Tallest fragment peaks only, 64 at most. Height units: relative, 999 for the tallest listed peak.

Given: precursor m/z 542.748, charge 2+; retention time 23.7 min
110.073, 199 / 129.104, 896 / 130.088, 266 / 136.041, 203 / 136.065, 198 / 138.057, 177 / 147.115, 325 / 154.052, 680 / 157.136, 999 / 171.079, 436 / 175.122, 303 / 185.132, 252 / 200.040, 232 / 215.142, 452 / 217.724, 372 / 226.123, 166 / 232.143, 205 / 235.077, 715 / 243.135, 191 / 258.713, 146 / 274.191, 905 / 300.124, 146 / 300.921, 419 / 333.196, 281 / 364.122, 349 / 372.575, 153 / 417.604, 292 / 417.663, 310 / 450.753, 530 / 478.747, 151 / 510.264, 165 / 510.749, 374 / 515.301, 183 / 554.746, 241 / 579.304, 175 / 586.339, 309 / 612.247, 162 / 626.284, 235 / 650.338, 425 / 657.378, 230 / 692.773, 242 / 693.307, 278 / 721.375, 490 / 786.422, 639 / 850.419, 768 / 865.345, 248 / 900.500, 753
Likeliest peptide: SM[Oxidation]EAAM[Oxidation]VTGR 0.99
Mods: oxidation on M2 and oxidation on M6
Bond coverage: 7 of 9
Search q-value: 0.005
Identified fragments:
y1 +R 175.122
y2 +G 232.143
y3 +T 333.196
y5 +M[Oxidation]V 579.304
y6 +A 650.338
y7 +A 721.375
y8 +E 850.419
b2 +SM[Oxidation] 235.077
b3 +E 364.122
y5-CH4SO 515.301
y6-CH4SO 586.339
y7-CH4SO 657.378
y8-CH4SO 786.422
b2-CH4SO 171.079
b3-CH4SO 300.124
p-CH4SO 2+ 510.749

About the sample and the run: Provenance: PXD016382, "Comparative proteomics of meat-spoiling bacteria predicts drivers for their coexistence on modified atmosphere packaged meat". Conditions of this sample: material: bacterial cells; medium: meat simulation medium; time: exponential growth phase. The digest was prepared with trypsin. Acquisition: HCD on Q Exactive HF-X.